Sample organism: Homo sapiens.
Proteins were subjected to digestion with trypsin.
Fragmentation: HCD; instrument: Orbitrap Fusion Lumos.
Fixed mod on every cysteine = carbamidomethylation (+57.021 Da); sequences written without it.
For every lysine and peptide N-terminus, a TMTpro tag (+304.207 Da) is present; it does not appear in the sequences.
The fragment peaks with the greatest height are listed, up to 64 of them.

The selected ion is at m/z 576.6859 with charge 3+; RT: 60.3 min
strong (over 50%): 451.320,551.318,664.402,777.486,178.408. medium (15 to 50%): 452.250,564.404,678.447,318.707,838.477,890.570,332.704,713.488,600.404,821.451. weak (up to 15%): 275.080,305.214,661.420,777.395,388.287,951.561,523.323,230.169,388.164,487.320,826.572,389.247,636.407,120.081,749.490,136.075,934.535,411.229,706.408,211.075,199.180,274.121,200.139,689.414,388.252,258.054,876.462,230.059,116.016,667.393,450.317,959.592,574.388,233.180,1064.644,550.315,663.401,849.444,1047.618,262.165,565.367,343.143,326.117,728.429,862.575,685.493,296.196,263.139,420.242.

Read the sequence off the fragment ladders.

Precursor at m/z 576.6859 and 3+, hence neutral mass 1727.036 Da.

y ions in order from the C-terminus, measured from water plus a proton (19.018):
y1 451.320: +432.302 = K(+304.21)
y2 564.404: +113.084 = L/I
y3 678.447: +114.043 = N
y4 838.477: +160.030 = C(+57.02)
y5 951.561: +113.084 = L/I
y6 1064.644: +113.083 = L/I
Subtract the last y ion from the whole peptide (MH+): 663.40 = unidentified residues

b series, N-terminal residue first, counted from a proton (1.007):
b1 452.250: +451.243 = M(+15.99) with the terminal +304.21
b2 551.318: +99.068 = V
b3 664.402: +113.084 = L/I
b4 777.486: +113.084 = L/I
b5 890.570: +113.084 = L/I

Record: peptide M[+15.9949]VILLCNLK, matched; mass 1727.033 Da, calculated. Note that the steps do not separate L from I.

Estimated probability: 99%
Fragment matches: 274.121 = internal LC | 275.080 = internal CN | 305.214 = tag ion | 388.164 = internal LCN | 411.229 = y4-NH3(2+) | 451.320 = y1 | 452.250 = b1 | 487.320 = b2-CH4SO | 523.323 = a2 | 551.318 = b2 | 564.404 = y2 | 600.404 = b3-CH4SO | 636.407 = a3 | 661.420 = y3-NH3 | 664.402 = b3 | 678.447 = y3 | 713.488 = b4-CH4SO | 749.490 = a4 | 777.486 = b4 | 821.451 = y4-NH3 | 826.572 = b5-CH4SO | 838.477 = y4 | 862.575 = a5 | 890.570 = b5 | 934.535 = y5-NH3 | 951.561 = y5 | 1047.618 = y6-NH3 | 1064.644 = y6